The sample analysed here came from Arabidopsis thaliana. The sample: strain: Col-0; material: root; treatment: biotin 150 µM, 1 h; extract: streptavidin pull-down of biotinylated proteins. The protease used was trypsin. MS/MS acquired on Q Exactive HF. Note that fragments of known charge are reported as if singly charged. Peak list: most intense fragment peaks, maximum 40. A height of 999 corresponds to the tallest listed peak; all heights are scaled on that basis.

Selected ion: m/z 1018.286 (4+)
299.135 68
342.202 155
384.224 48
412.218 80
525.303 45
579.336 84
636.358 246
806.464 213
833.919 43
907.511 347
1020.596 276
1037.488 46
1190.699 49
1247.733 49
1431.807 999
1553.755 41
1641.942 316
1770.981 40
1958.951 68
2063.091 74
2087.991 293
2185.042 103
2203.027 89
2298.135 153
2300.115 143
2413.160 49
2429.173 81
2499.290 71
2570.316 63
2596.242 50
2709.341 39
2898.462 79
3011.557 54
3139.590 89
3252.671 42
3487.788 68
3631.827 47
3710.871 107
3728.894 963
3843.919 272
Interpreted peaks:
ion	m/z
y5	579.336
y6	636.358
y8	806.464
y9	907.511
y10	1020.596
y12	1190.699
y13	1247.733
y15	1431.807
y17	1641.942
y18	1770.981
y20	2063.091
y24	2499.290
y25	2570.316
y28	2898.462
y29	3011.557
y33	3487.788
y35	3631.827
y36	3728.894
y37	3843.919
b3	342.202
b21	2300.115
b22	2429.173
y36-H2O	3710.871
internal-PSGG	299.135
internal-PSGGI	412.218
internal-PSGGII	525.303
Call: LLDPGSSFLELSQLAGHELYEEPLPSGGIITGIGPIHGR (confidence 99%)
Matched intensity: 81%; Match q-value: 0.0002; Protein match: Methylcrotonoyl-CoA carboxylase beta chain, mitochondrial (MCCB, Q9LDD8); Organism: Arabidopsis thaliana; Residues whose order the peaks leave open: G5-S6, S7-E10, S12-L14, G16-L19, Y20-E21, P23-L24, P25-S26, G28-I29, G32-I33, P35-R39